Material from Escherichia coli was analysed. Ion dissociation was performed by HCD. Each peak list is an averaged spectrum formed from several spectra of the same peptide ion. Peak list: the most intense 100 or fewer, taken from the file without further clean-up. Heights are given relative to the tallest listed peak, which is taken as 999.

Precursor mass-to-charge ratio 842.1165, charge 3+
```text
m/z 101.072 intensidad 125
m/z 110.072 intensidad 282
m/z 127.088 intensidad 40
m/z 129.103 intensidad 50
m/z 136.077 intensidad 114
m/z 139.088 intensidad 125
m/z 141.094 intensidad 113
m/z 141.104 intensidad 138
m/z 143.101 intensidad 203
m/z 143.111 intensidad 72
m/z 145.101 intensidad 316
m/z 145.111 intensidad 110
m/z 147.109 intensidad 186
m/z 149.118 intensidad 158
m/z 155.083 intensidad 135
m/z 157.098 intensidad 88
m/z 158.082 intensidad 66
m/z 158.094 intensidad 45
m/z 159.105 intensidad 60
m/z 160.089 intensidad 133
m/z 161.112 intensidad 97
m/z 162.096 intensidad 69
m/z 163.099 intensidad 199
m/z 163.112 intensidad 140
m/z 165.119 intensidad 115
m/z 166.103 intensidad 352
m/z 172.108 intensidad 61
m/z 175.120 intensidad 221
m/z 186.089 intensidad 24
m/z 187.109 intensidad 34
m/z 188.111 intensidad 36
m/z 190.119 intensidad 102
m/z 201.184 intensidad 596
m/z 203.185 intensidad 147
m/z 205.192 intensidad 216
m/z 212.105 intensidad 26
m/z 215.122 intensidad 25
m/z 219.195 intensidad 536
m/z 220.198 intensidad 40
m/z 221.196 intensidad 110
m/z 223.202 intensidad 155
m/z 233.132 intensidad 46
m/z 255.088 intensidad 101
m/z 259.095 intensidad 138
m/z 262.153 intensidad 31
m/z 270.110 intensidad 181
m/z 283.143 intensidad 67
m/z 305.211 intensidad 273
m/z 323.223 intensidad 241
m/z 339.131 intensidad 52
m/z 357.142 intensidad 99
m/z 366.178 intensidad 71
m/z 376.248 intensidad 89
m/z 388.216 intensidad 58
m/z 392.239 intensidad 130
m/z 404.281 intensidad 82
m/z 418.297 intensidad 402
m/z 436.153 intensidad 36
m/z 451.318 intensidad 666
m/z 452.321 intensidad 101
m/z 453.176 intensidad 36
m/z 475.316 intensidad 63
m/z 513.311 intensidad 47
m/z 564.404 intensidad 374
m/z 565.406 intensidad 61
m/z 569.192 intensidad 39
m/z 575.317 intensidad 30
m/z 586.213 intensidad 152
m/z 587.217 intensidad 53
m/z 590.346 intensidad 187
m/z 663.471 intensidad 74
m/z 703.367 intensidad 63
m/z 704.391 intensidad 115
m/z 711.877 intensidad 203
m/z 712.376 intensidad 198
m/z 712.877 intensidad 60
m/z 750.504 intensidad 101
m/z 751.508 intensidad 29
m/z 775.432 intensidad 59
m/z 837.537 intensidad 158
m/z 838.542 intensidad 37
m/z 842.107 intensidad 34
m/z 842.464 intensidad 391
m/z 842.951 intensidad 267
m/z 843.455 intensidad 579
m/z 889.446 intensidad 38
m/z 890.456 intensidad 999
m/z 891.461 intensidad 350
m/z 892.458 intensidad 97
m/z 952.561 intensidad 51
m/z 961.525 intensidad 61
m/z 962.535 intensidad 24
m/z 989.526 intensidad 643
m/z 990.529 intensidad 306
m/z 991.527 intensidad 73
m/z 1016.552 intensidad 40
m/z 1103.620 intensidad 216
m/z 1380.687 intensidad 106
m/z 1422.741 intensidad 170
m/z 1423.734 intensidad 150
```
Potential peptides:
1. [+304.2054]-LGDNADVIPGDSNDSSVLK[+304.2054] (0.99)
Mods: an iTRAQ 8-plex tag on the N-terminus and an iTRAQ 8-plex tag on K19 | Molecular formula: C93[13C]14H178N28[15N]2O39 | Theoretical neutral mass: 2523.3278 Da | Explained intensity: 43% | Bonds covered: 14 of 18 | Species: Escherichia coli | Residues whose order the peaks leave open: P9-N13
Peak labels: internal PGD (270.110), whole tag (305.211), internal PGDS (357.142), b1 (418.297), y1 (451.318), y1 isotope (452.321), b2 (475.316), y2 (564.404), y2 isotope (565.406), internal PGDSND (586.213), internal PGDSND isotope (587.217), b3 (590.346), y3 (663.471), y11-17^2+ (703.367), b4 (704.391), y11^2+ (711.877), y11^2+ isotope (712.376), y11^2+ 2nd isotope (712.877), y4 (750.504), y4 isotope (751.508), b5 (775.432), y5 (837.537), y5 isotope (838.542), parent^3+ (842.107), b6 (890.456), b6 isotope (891.461), b6 2nd isotope (892.458), y6 (952.561), a7 (961.525), a7 isotope (962.535), b7 (989.526), b7 isotope (990.529), b7 2nd isotope (991.527), y11 (1422.741), y11 isotope (1423.734)